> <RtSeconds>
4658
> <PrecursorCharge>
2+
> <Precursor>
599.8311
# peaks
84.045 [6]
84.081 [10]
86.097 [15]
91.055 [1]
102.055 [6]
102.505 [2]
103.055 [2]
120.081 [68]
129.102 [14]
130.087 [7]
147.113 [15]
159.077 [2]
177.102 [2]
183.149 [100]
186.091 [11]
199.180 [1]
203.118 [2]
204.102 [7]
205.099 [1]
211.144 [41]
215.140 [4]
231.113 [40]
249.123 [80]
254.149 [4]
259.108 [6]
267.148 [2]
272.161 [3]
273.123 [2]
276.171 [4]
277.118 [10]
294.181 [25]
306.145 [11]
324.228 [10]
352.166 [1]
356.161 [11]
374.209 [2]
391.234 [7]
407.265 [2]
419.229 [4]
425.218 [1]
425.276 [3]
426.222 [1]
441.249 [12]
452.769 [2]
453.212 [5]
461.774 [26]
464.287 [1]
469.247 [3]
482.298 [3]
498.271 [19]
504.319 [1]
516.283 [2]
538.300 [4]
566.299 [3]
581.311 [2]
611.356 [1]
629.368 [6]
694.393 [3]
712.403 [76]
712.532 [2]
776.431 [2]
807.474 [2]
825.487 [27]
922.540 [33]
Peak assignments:
147.113 → y1
294.181 → y2
441.249 → y3
498.271 → y4
712.403 → y6
825.487 → y7
922.540 → y8
461.774 → y8^2
277.118 → b2
129.102 → y1-H2O
130.087 → y1-NH3
276.171 → y2-H2O
581.311 → y5-H2O
694.393 → y6-H2O
807.474 → y7-H2O
452.769 → y8-H2O^2
259.108 → b2-H2O
356.161 → b3-H2O
469.247 → b4-H2O
102.055 → a1
249.123 → a2
159.077 → internal TG
177.102 → internal GF-CO
183.149 → internal PI-CO
205.099 → internal GF
211.144 → internal PI
215.140 → internal LT
254.149 → internal LTG-H2O
272.161 → internal LTG
306.145 → internal TGF
324.228 → internal PIL
352.166 → internal GFF
419.229 → internal LTGF
425.276 → internal PILT
453.212 → internal TGFF
482.298 → internal PILTG
629.368 → internal PILTGF
84.045 → Imm-E-H2O
84.081 → Imm-K-NH3
86.097 → Imm-L/I
120.081 → Imm-F
Matches:
- EFPILTGFFK (confidence 99%)
PTMs: none | Molecular formula: C61H87N11O14 | Explained intensity: 87% | Bond coverage: 7 of 9 | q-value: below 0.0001 | Observed mass: 1197.648 Da | Order taken from the database: E1-F2, L5-T6

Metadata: The protein sample was treated with trypsin for digestion. Fragmentation was carried out by HCD.